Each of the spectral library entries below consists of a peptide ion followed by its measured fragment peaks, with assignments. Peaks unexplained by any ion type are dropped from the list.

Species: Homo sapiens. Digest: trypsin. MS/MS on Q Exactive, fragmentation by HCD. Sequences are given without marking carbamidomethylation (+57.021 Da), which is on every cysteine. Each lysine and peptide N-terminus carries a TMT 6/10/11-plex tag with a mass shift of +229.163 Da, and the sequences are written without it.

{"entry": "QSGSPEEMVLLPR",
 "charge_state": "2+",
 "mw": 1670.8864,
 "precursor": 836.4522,
 "peaks": [[175.119, 18, "y1"], [230.170, 100, "tag ion"], [255.145, 21, "y2-NH3"], [272.172, 27, "y2"], [330.233, 18, "a1"], [356.145, 18, "int(PEE)"], [358.230, 27, "b1"], [445.261, 12, "b2"], [502.282, 11, "b3"], [561.320, 11, "a4"], [589.315, 27, "b4"], [728.450, 16, "y6"], [815.411, 15, "b6"], [857.491, 11, "y7"], [944.451, 43, "b7"], [1075.487, 30, "b8"], [1083.589, 21, "y9"], [1174.556, 16, "b9"], [1227.637, 13, "y11"], [1314.674, 24, "y12"]]}
Probability: 99%

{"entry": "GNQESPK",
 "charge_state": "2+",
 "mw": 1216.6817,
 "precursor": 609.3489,
 "peaks": [[230.170, 93, "tag ion"], [287.192, 14, "b1"], [373.240, 7, "a2"], [376.275, 24, "y1"], [401.235, 20, "b2"], [473.328, 100, "y2"], [501.297, 18, "a3"], [529.293, 27, "b3"], [560.362, 36, "y3"], [600.835, 36, "precursor-NH3++"], [630.340, 22, "a4"], [658.335, 51, "b4"], [689.402, 15, "y4"], [717.372, 17, "a5"], [745.367, 62, "b5"]]}
Probability: 99%

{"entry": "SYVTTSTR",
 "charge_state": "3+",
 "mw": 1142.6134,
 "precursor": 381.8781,
 "peaks": [[158.093, 13, "y1-NH3"], [175.119, 31, "y1"], [230.170, 38, "tag ion"], [259.140, 8, "y2-NH3"], [276.166, 8, "y2"], [346.171, 2, "y3-NH3"], [363.199, 18, "y3"], [452.271, 47, "a2"], [464.246, 32, "y4"], [480.266, 100, "b2"], [551.339, 5, "a3"], [565.295, 38, "y5"], [579.335, 7, "b3"], [664.362, 6, "y6"]]}
Probability: 99%

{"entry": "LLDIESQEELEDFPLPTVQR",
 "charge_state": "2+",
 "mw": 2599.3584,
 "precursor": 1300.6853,
 "peaks": [[175.119, 9, "y1"], [230.171, 44, "tag ion"], [286.151, 4, "y2-NH3"], [303.178, 4, "y2"], [315.260, 22, "a1"], [343.255, 34, "b1"], [426.234, 4, "int(PTVQ)"], [428.344, 4, "a2"], [456.339, 15, "b2"], [571.366, 100, "b3"], [583.321, 11, "y5-NH3"], [600.347, 19, "y5"], [656.457, 4, "a4"], [684.450, 14, "b4"], [785.497, 4, "a5"], [810.485, 15, "y7"], [813.494, 24, "b5"], [900.527, 8, "b6"], [957.553, 73, "y8"], [1010.574, 4, "b7-H2O"], [1028.589, 6, "b7"], [1072.578, 7, "y9"], [1157.628, 8, "b8"], [1286.663, 11, "b9"], [1314.711, 7, "y11"], [1399.751, 4, "b10"], [1528.799, 5, "b11"], [1572.798, 5, "y13"], [1643.828, 12, "b12"], [1700.839, 4, "y14"], [1787.887, 9, "y15"], [1790.891, 4, "b13"], [1916.923, 4, "y16"], [2030.008, 9, "y17"], [2145.037, 3, "y18"]]}
Probability: 99%

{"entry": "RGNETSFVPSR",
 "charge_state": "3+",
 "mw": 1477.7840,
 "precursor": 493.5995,
 "peaks": [[120.081, 34, "imm F"], [158.092, 20, "y1-NH3"], [175.119, 100, "y1"], [185.092, 11, "int(PS)"], [230.170, 71, "tag ion"], [245.124, 11, "y2-NH3"], [279.171, 12, "b3++"], [342.177, 28, "y3-NH3"], [343.692, 19, "b4++"], [359.204, 60, "y3"], [428.727, 12, "b6-H2O++"], [437.732, 31, "b6++"], [458.272, 19, "y4"], [511.266, 40, "b7++"], [540.306, 26, "b3-NH3"], [560.801, 10, "b8++"], [605.341, 17, "y5"], [669.352, 14, "b4-NH3"], [692.373, 32, "y6"], [793.420, 11, "y7"], [857.435, 12, "b6-NH3"], [874.457, 16, "b6"], [993.531, 13, "a7"], [1021.523, 10, "b7"]]}
Probability: 99%

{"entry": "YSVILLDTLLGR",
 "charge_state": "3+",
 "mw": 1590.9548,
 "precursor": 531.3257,
 "peaks": [[158.093, 7, "y1-NH3"], [175.119, 18, "y1"], [187.144, 6, "int(TL-CO)"], [199.072, 3, "int(DT-H2O)"], [199.181, 10, "int(IL-CO)"], [215.114, 8, "y2-NH3"], [215.139, 5, "int(TL)"], [217.082, 4, "int(DT)"], [227.176, 5, "int(IL)"], [229.119, 4, "int(LD)"], [230.171, 9, "tag ion"], [232.141, 14, "y2"], [312.156, 16, "int(LDT-H2O)"], [328.199, 9, "y3-NH3"], [330.167, 9, "int(LDT)"], [345.225, 22, "y3"], [365.240, 4, "a1"], [393.234, 14, "b1"], [452.271, 9, "a2"], [458.309, 15, "y4"], [462.255, 8, "b2-H2O"], [480.266, 57, "b2"], [541.346, 3, "y5-H2O"], [551.340, 28, "a3"], [559.357, 48, "y5"], [561.323, 17, "b3-H2O"], [579.335, 100, "b3"], [656.373, 8, "y6-H2O"], [664.423, 7, "a4"], [674.384, 40, "y6"], [692.419, 84, "b4"], [769.457, 7, "y7-H2O"], [787.469, 20, "y7"], [805.504, 24, "b5"], [900.555, 8, "y8"]]}
Probability: 99%